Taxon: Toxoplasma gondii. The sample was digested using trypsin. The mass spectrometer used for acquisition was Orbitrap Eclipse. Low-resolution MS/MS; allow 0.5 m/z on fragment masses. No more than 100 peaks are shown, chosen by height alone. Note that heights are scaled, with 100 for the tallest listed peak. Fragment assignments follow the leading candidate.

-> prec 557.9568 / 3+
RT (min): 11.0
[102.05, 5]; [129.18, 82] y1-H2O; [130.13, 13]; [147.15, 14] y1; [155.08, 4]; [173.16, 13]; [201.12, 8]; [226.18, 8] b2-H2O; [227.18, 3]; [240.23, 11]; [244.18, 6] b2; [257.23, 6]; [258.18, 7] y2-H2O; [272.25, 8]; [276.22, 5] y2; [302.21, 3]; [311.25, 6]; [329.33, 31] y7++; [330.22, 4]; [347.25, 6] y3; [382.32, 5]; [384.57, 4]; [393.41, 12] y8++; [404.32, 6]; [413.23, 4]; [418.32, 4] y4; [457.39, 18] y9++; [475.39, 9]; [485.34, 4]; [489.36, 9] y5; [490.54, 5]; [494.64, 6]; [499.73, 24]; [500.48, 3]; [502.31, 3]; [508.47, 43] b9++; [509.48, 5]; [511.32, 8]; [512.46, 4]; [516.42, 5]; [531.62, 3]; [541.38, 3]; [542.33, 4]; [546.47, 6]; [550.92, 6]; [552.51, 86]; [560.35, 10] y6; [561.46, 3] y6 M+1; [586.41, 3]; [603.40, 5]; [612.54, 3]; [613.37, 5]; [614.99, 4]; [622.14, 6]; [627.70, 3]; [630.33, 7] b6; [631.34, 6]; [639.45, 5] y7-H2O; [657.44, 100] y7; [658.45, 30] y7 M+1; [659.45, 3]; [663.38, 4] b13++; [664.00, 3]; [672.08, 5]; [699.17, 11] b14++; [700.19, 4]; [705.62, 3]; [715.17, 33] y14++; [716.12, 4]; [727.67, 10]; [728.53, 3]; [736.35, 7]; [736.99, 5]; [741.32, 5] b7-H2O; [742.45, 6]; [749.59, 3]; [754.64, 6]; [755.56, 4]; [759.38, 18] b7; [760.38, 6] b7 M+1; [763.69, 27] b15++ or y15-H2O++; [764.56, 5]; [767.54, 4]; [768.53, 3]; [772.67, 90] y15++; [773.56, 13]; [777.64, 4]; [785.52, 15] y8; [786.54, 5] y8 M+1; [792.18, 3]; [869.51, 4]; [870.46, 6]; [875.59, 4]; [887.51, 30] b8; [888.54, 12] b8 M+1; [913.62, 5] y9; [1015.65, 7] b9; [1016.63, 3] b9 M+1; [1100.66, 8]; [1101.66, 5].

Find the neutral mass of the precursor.
1670.849 Da, from (m/z − 1.00728) × 3.

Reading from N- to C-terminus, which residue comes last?
Lysine, written K.

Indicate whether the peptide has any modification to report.
No, there is none to report.

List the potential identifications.
KDGEEAEKKPAAAAEK
Confidence in the match: 99%

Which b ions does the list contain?
b2, b6, b7, b8, b9, b13 and b14.

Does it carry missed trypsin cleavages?
The chain stayed uncut after K1 and K8, which makes 2.

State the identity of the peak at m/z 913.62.
Ion: y9. m/z: 913.62. Corresponds to the last 9 residues (KKPAAAAEK), charge 1+.